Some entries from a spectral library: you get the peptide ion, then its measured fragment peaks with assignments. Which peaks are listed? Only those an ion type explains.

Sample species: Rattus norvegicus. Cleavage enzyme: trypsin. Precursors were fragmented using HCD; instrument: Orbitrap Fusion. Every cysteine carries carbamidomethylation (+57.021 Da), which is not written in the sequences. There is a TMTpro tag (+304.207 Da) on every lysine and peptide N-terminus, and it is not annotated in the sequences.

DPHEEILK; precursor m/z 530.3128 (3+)
207.124 157 internal PH-CO
226.161 60 y1(2+)
231.098 11 internal EE-CO
235.119 561 internal PH
239.114 32 internal HE-CO
241.082 10 internal EE-H2O
249.099 22 internal HE-H2O
259.093 32 internal EE
267.109 101 internal HE
305.215 116 cleaved tag
327.681 106 b3(2+)
364.162 118 internal PHE
378.141 70 internal HEE-H2O
392.202 60 b4(2+)
396.152 52 internal HEE
420.242 999 b1
451.321 296 y1
456.723 23 b5(2+)
493.205 113 internal PHEE
509.237 19 internal HEEI
517.295 193 b2
536.821 26 y6(2+)
564.405 243 y2
606.290 31 internal PHEEI
654.356 22 b3
677.489 58 y3
806.531 35 y4
917.563 20 y5-H2O
935.574 56 y5
Chance of being right: 0.99

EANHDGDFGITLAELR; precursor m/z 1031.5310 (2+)
175.119 569 y1
271.178 84 y2-NH3
288.204 647 y2
406.263 87 a1
434.258 647 b1
488.283 119 y4
505.295 85 b2
601.368 106 y5
619.339 332 b3
624.286 321 b9(2+)
1019.592 999 y9
1191.638 743 y11
1247.564 83 b9
Chance of being right: 0.99

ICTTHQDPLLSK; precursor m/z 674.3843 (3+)
183.150 386 internal PL-CO
211.119 57 internal TH-CO
211.144 256 internal PL
239.114 149 internal TH
244.093 66 internal QD
266.125 167 internal HQ
305.215 397 cleaved tag
326.171 101 internal DPL
381.152 260 internal HQD
390.304 206 a1
418.299 570 b1
450.241 101 b5-H2O(2+)
451.321 625 y1
459.245 110 b5(2+)
523.276 185 b6(2+)
538.353 999 y2
550.335 64 a2
572.281 57 b7-NH3(2+)
578.330 264 b2
580.790 509 b7(2+)
651.387 95 a3
651.437 491 y3
661.367 124 b3-H2O
679.378 401 b3
752.432 193 a4
762.415 421 b4-H2O
764.521 165 y4
780.426 724 b4
861.574 520 y5
889.492 100 a5
917.485 77 b5
Chance of being right: 0.99

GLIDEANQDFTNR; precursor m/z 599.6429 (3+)
120.081 154 immonium F
158.093 39 y1-NH3
175.119 310 y1
186.088 45 internal AN
216.098 21 internal TN
217.082 66 internal DE-CO
229.118 74 internal ID
244.093 31 internal QD
245.077 209 internal DE
249.124 18 internal FT
263.103 37 internal DF
272.136 128 y2-NH3
289.162 126 y2
305.215 49 cleaved tag
358.136 18 internal NQD
362.236 463 b1
373.184 65 y3-NH3
381.680 20 y6-H2O(2+)
390.210 182 y3
447.326 281 a2
475.321 999 b2
519.269 20 y4-H2O
520.252 21 y4-NH3
537.279 492 y4
560.411 74 a3
588.405 320 b3
635.279 35 y5-NH3
652.307 237 y5
703.432 641 b4
762.356 20 y6-H2O
763.336 84 y6-NH3
780.365 138 y6
804.479 54 a5
832.475 218 b5
877.381 85 y7-NH3
894.408 148 y7
903.511 21 b6
948.422 18 y8-NH3
965.445 57 y8
Chance of being right: 0.99